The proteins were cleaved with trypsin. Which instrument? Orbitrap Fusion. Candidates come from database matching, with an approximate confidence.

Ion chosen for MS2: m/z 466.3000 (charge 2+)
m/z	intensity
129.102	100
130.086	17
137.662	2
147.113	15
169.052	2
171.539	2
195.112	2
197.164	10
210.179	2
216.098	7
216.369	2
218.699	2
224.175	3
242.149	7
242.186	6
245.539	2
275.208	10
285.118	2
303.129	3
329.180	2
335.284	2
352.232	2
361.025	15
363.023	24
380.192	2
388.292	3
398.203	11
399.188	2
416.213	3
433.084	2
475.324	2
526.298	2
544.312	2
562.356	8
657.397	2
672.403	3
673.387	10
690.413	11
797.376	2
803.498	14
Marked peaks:
- y1 +K, 147.113
- y2 +K, 275.208
- y3 +L, 388.292
- y4 +S, 475.324
- y5 +S, 562.356
- y6 +Q, 690.413
- y7 +L, 803.498
- b2 +KL, 242.186
- b5 +QSS, 544.312
- b6 +L, 657.397
- y1-H2O, 129.102
- y1-NH3, 130.086
- y6-H2O, 672.403
- y6-NH3, 673.387
- b2-H2O, 224.175
- b3-H2O, 352.232
- b5-H2O, 526.298
- int. QSS-H2O, 285.118
- int. QSS, 303.129
- int. LQS, 329.180
- int. LQSS, 416.213
Peptide call: KLQSSLKK
How sure: 99%
Modified residues: none
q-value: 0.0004
Protein match: Transcription factor BTF3 homolog 4 (BTF3L4, Q96K17)
Location: 38-45
Protein's organism: Homo sapiens
Observed mass: 930.585 Da
Order not shown by the fragments: none